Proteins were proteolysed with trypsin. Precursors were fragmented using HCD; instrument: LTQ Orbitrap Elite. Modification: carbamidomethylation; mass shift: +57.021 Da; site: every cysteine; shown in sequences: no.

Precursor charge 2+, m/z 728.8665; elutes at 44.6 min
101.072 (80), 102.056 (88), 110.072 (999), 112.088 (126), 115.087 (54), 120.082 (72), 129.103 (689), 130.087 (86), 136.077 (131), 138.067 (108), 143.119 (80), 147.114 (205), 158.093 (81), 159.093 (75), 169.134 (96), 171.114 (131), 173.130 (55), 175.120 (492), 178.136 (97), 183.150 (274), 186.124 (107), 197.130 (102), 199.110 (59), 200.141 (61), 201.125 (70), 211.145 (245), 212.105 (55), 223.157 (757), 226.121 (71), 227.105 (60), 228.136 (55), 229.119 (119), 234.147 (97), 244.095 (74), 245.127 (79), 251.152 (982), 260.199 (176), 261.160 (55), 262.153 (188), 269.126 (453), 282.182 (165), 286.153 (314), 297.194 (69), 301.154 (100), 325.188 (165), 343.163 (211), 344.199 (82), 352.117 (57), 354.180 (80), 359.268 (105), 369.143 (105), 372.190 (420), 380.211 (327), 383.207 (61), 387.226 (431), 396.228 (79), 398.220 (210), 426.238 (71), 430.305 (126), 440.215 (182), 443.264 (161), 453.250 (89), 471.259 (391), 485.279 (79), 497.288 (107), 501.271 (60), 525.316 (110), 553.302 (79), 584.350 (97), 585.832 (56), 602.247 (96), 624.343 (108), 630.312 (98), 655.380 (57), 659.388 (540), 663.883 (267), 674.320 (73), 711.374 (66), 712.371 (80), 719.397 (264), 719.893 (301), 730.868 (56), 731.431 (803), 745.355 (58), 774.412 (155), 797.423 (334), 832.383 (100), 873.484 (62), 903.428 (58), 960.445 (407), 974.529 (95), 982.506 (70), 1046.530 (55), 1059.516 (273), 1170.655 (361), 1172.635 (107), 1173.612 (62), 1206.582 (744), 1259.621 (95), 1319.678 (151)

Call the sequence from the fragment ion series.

At charge 2+, a precursor m/z of 728.8665 gives a neutral mass of 1455.718 Da.

y series, C-terminal end first, starting from the mass of water plus a proton (19.018):
y1 175.120: +156.102 = R
y2 262.153: +87.033 = S
y? 674.320: +412.167 = residues left unassigned
y? 745.355: +71.035 = A
y? 832.383: +87.028 = S
y? 903.428: +71.045 = A
y? 960.445: +57.017 = G
y? 1059.516: +99.071 = V
y? 1206.582: +147.066 = F
y? 1319.678: +113.096 = L/I
Subtracting the last y ion from MH+: 137.05 = H

From the N-terminus, the b series, with one proton (1.007) as its origin:
b2 251.152: +250.145 = possibly H + L/I
b3 398.220: +147.068 = F
b4 497.288: +99.068 = V
b? 712.371: +215.083 = possibly N + T, or Q + S

Together the steps give HLFVGASA{412.167}SR, with each open stretch written as its mass. Each L may be isoleucine.

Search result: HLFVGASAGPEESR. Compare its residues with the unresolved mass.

- GPEE: calculated 412.159, observed 412.167
Whole peptide: calculated 1455.711 Da, measured 1455.718.

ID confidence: high, 99%
Identified fragments: 110.072: imm(H), 251.152: b2, 223.157: a2, 1206.582: y12, 175.120: y1, 960.445: y10, 380.211: b3-H2O, 1059.516: y11, 398.220: b3, 262.153: y2, 1319.678: y13, 112.088: imm(R-NH3), 497.288: b4, 832.383: y8, 102.056: imm(E), 158.093: y1-NH3, 712.371: b7, 245.127: y2-NH3, 674.320: y6, 120.082: imm(F), 226.121: internal-AGP, 383.207: b8-H2O²⁺, 745.355: y7, 903.428: y9, 228.136: internal-VGA